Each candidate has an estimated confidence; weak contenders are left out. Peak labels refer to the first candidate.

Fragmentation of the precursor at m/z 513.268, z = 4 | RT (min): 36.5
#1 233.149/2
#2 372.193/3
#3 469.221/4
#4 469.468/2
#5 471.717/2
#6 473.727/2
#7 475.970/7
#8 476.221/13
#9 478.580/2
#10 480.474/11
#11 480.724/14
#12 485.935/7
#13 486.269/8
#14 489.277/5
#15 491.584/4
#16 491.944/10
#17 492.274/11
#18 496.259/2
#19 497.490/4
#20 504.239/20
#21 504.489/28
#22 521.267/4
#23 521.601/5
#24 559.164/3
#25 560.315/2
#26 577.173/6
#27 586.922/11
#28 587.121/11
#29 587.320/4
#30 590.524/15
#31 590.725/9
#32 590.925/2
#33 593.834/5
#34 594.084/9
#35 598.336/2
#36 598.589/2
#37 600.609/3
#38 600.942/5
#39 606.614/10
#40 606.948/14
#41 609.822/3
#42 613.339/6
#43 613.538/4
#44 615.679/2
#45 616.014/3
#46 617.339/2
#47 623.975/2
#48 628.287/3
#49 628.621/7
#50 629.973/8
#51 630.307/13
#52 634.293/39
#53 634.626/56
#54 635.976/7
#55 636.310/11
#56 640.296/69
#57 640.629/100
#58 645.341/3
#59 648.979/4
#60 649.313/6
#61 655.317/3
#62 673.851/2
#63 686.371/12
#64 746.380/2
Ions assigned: 372.193 = y8-H2O++, 478.580 = b14+++, 489.277 = y4+, 521.267 = b16+++, 521.601 = b16+++ iso1, 560.315 = y5+, 609.822 = b11++, 617.339 = y6+, 645.341 = b12++, 673.851 = b13++
Peptide: FKEKDVGSVDIAGSGASRNL
Match probability: 0.90
Could also be: none found
PTMs: none; Formula: C87H144N26O31; Matched intensity: 5%; Backbone bonds with an ion: 6 of 19; Protein: Magnesium-protoporphyrin IX monomethyl ester [oxidative] cyclase 1, chloroplastic (CRD1, Q9LD46); Position in protein: 386-405; Protein's organism: Chlamydomonas reinhardtii; Stretches of unproven order: F1-I11, S17-L20

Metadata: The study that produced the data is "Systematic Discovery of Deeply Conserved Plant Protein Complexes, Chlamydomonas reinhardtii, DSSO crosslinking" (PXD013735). In terms of species, the sample is from Chlamydomonas reinhardtii. Enzymatic digestion was performed using chymotrypsin. Recorded with CID fragmentation (instrument: Orbitrap Fusion Lumos).